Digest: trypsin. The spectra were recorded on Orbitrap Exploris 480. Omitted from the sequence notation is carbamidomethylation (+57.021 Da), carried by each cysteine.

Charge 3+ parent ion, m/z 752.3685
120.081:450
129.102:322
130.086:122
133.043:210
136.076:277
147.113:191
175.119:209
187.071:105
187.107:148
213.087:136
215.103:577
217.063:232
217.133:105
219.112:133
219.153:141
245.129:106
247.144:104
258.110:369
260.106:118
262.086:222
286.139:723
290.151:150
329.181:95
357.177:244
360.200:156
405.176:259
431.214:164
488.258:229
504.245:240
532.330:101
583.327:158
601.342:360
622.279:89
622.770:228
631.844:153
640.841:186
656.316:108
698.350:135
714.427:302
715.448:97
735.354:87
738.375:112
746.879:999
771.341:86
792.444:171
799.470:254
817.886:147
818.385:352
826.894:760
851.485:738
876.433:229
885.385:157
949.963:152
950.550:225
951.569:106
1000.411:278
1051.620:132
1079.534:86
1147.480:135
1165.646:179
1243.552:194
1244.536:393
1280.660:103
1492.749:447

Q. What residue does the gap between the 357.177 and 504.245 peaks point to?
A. The residue mass of phenylalanine (F) is 147.068, which matches the gap of 147.068.

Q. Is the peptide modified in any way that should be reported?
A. None to report.

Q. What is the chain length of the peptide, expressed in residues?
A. It contains 20 residues.

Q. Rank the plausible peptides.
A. VDAAFVCPDDNTVHIIQGQR
Estimated probability: 99%

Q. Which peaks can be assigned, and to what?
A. imm(F) 120.081, imm(C(cam)) 133.043, y1 175.119, internal DA 187.071, a2 187.107, internal PD 213.087, b2 215.103, internal AF 219.112, internal FV 247.144, internal DAA 258.110, internal VC 260.106, b3 286.139, internal AAF 290.151, a4 329.181, b4 357.177, y3 360.200, internal DAAF 405.176, y4 488.258, b5 504.245, y10^2 583.327, y5 601.342, y11^2 640.841, y12^2 698.350, y6 714.427, y13^2 746.879, b14^2 771.341, y14-H2O^2 817.886, y14-NH3^2 818.385, y14^2 826.894, y7 851.485, y15^2 876.433, y16^2 949.963, y8 950.550, y10 1165.646, y11 1280.660, y13 1492.749